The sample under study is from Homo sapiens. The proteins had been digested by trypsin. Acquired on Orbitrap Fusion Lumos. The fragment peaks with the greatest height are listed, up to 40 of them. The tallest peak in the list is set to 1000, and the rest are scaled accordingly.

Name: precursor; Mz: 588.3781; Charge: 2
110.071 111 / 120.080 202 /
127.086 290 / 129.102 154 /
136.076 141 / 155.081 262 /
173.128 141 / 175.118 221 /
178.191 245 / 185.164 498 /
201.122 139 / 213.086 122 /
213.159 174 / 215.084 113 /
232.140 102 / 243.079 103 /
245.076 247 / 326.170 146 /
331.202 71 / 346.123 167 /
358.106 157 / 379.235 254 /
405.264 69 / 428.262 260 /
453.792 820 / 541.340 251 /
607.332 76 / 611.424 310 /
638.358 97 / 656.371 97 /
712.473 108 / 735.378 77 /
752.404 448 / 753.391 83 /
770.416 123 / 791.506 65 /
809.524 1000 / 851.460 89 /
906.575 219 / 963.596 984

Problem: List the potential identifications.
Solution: VLGPPTPLILR
Conf.: near certain, 99%

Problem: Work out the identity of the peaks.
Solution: y7 at 809.524, y9 at 963.596, y8(2+) at 453.792, a2 at 185.164, y5 at 611.424, int(GP-CO) at 127.086, int(GP) at 155.081, y1 at 175.118, y8 at 906.575, b2 at 213.159, y6 at 712.473, y7(2+) at 405.264, y7-H2O at 791.506

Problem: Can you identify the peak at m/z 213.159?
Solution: The peak at m/z 213.159 comes from b2, that is, the first 2 residues (VL), charge 1+.

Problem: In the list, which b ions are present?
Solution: b2.